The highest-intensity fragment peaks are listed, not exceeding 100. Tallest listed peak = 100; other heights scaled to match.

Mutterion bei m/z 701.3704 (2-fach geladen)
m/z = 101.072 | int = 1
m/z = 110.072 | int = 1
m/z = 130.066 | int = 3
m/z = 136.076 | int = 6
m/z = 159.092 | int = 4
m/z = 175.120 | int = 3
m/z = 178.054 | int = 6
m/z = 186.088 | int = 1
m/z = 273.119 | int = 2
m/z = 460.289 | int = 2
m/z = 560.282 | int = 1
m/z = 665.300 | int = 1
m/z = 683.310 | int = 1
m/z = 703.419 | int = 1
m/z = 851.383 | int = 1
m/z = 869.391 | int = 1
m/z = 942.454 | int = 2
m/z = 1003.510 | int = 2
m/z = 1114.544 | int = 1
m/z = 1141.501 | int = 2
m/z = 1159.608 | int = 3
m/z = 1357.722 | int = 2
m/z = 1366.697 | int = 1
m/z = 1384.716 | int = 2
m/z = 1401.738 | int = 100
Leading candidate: LERGEDLEATIR (0.90)
Modified residues: none
Chemical formula: C58H100N18O22
Calculated mass: 1400.7260 Da
Precursor error: +0.2 ppm
Explained intensity: 74%
Cleavages seen: 5 of 11
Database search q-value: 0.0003
Precursor neutral mass: 1400.726 Da
Order not fixed by the main ion series: L1-E2, G4-E8, A9-T10
Fragment ions: 175.120 is y1, 460.289 is y4, 1003.510 is y9, 1159.608 is y10, 942.454 is b8, 1114.544 is b10, 1401.738 is parent

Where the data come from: Origin (species): Enterobacter cloacae. Proteolytic enzyme: trypsin. MS used: Q Exactive Plus. These are deconvoluted peaks, so an ion of higher charge, the precursor included, can appear at its 1+ m/z.